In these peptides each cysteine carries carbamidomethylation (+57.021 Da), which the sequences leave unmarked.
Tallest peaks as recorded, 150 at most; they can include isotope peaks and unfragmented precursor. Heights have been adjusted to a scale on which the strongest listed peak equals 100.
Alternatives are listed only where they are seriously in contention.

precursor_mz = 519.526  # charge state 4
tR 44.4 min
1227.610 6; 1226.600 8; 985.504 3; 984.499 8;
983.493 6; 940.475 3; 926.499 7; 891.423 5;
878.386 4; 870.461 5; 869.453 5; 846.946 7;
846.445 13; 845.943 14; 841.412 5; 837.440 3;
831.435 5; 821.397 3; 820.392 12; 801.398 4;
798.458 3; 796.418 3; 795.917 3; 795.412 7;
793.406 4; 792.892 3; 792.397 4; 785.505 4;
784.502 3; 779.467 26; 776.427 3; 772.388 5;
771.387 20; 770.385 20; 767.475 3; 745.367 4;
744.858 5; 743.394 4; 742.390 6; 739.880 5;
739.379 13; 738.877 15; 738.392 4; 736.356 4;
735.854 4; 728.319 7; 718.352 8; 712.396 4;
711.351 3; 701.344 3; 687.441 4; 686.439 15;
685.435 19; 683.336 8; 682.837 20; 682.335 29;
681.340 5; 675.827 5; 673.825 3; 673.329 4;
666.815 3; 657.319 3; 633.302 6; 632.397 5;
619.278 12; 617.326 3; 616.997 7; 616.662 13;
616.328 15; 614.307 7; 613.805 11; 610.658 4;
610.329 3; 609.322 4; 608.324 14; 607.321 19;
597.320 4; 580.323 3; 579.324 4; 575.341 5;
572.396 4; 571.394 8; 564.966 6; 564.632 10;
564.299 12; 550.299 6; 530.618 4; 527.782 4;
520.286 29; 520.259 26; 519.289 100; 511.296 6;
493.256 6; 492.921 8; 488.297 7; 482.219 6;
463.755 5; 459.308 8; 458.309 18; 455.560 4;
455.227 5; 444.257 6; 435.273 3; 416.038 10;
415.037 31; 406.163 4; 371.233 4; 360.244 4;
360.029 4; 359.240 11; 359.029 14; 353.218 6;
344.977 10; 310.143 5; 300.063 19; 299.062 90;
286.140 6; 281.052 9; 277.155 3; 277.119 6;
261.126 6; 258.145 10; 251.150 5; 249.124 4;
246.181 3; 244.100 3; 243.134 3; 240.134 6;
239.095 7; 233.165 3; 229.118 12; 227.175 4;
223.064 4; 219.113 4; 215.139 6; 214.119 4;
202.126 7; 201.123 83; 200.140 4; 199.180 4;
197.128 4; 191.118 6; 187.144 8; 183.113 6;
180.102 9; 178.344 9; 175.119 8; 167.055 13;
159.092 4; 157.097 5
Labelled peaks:
- y2, 246.181
- y5, 575.341
- y6, 712.396
- y9++, 527.782
- y11, 1226.600
- y11++, 613.805
- y12+++, 455.227
- y13++, 738.877
- y13+++, 492.921
- y14++, 795.412
- y14+++, 530.618
- y15++, 845.943
- y15+++, 564.299
- y16+++, 597.320
- y17+++, 616.328
- b2, 229.118
- b3, 286.140
- y4-NH3++, 215.139
- a2, 201.123
- a3, 258.145
- a2 isotope, 202.126
- y12+++ isotope, 455.560
- y13+++ isotope, 493.256
- y15+++ isotope, 564.632
- y15+++ 2nd isotope, 564.966
- y11++ isotope, 614.307
- y17+++ isotope, 616.662
- y17+++ 2nd isotope, 616.997
- y17+++ 3rd isotope, 617.326
- y13++ isotope, 739.379
- y13++ 2nd isotope, 739.880
- y14++ isotope, 795.917
- y14++ 2nd isotope, 796.418
- y15++ isotope, 846.445
- y15++ 2nd isotope, 846.946
- y11 isotope, 1227.610
Best hit: DLGVTILHGDLNDHESLVK - near certain
Elemental formula: C90H147N25O31; Matched intensity: 26%; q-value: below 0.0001; Measured neutral mass: 2074.075 Da
Probable second peptide in the scan: RSSLYYVNLVAIR [z=3] - y1 175.119, y3 359.240, b4 444.257, y4 458.309, y5 571.394, b5 607.321, y6 685.435, b6 770.385, y7 784.502, b7 869.453, b8 983.493

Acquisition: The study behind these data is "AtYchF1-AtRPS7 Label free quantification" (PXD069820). Organism(s): Arabidopsis thaliana. Sample details: material: whole seedlings; time: 11 days old. The protein sample was treated with trypsin for digestion. MS instrument: Orbitrap Fusion Lumos | fragmentation: HCD.